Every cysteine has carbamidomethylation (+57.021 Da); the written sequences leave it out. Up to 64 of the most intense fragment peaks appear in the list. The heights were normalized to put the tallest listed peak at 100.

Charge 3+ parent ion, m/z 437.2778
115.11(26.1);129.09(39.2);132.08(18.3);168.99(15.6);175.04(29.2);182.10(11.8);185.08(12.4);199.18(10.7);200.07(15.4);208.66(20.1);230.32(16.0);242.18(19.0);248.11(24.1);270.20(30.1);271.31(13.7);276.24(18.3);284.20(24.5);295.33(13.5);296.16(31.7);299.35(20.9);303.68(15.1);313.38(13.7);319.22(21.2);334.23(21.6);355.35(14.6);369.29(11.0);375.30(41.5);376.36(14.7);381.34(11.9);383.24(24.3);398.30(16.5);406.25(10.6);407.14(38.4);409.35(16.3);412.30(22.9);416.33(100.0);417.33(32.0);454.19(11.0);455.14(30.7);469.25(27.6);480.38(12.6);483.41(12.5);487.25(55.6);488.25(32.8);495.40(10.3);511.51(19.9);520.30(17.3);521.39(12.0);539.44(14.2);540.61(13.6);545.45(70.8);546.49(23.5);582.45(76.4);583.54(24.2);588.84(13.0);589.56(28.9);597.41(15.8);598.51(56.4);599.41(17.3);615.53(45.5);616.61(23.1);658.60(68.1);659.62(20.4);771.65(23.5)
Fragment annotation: 248.11 -> y2 +TK, 319.22 -> y3 +A, 416.33 -> y4 +P, 487.25 -> y5 +A, 615.53 -> y6 +Q, 200.07 -> b2 +AK, 129.09 -> y1-H2O, 182.10 -> b2-H2O, 412.30 -> b4 or b8++, 469.25 -> b5 or y5-H2O, 582.45 -> b6 or b12++, 417.33 -> y4 13C, 616.61 -> y6 13C
Possible identities:
#1 AKLVGLIQAPATK	99%
Modified residues: none | Protein: Large ribosomal subunit protein uL10 (rplJ, A9W8N6) | Protein positions: 134-146 | Protein's organism: Methylorubrum extorquens | Neutral mass: 1308.812 Da

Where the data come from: The sample originates from Methylorubrum extorquens PA1. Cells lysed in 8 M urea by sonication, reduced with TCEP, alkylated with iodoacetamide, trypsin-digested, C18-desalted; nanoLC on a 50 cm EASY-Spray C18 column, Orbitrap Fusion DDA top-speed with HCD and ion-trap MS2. Sample conditions: strain: PA1; material: bacterial cells. For digestion, trypsin was used. Precursors were fragmented using HCD; instrument: Orbitrap Fusion. Fragment tolerance: 0.5 m/z.